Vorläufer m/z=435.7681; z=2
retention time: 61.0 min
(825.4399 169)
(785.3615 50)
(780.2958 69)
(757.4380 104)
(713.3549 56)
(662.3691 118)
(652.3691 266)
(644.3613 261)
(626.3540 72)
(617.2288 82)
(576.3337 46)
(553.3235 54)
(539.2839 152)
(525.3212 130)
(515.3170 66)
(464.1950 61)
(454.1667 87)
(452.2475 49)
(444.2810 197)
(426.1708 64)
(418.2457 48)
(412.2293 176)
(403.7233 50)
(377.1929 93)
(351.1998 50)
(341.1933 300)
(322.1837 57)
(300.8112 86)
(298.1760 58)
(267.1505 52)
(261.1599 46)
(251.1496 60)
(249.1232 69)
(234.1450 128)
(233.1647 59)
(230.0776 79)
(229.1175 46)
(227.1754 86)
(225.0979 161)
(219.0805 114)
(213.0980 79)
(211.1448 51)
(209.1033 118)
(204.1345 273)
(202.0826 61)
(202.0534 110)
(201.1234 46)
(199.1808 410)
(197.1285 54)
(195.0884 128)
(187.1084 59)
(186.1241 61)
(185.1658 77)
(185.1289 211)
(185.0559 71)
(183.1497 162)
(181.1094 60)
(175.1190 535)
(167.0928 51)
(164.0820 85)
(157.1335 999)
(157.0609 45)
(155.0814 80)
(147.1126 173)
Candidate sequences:
1) IIEAPISK 99%
Molecular formula: C40H71N9O12
Cleavages seen: 6 of 7
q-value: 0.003
Precursor neutral mass: 869.522 Da
Order not fixed by the main ion series: P5-I6
Peaks accounted for:
147.1126  y1
199.1808  a2
227.1754  b2
234.1450  y2
444.2810  y4
515.3170  y5
626.3540  y6-H2O
644.3613  y6
757.4380  y7
Likely interfering peptide: AM(ox)LSTGFK, charge 2, m/z 435.72; its peaks: b2 219.0805, y3 351.1998, y4 452.2475, y5 539.2839, y6 652.3691

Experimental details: Material from Rattus norvegicus was analysed. Sample conditions: strain: Sprague-Dawley; material: liver; treatment: none (standard diet alone); dose: 0 mg/kg body weight; medium: standard diet; time: 12 weeks. The protein sample was treated with trypsin for digestion. Spectra were recorded on Q Exactive using HCD fragmentation.